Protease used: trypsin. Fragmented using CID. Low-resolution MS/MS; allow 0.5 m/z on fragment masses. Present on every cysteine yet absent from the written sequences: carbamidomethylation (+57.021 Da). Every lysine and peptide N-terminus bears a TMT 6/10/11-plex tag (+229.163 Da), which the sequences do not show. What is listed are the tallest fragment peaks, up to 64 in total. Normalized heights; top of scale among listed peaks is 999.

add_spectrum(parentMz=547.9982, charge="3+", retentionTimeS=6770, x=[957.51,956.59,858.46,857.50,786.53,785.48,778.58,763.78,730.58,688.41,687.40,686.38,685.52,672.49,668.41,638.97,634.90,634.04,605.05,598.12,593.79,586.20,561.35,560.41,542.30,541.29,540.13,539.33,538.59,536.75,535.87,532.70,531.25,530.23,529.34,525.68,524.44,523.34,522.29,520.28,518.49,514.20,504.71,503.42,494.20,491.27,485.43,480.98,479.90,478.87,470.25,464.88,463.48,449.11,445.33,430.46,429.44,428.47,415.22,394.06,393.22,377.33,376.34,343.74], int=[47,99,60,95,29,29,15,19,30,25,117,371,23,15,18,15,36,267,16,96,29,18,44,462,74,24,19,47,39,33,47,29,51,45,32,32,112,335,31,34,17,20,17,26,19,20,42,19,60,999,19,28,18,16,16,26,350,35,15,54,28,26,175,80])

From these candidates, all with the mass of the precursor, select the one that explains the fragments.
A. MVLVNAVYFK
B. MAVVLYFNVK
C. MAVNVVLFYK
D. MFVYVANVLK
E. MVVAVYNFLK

A; MVLVNAVYFK. Ion matches (b and y): 12 for A, 2 for B, 6 for C, 2 for D and 2 for E.

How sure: 99%
Peaks accounted for: y(3)++ = 343.74, y(1)+ = 376.34, y(1)+ isotope = 377.33, b(6)++ = 429.44, b(7)++ = 478.87, y(2)+ = 523.34, y(2)+ isotope = 524.44, b(8)++ = 560.41, b(9)++ = 634.04, y(3)+ = 686.38, y(3)+ isotope = 687.40, y(4)+ = 785.48, b(6)+ = 857.50, b(6)+ isotope = 858.46, b(7)+ = 956.59, b(7)+ isotope = 957.51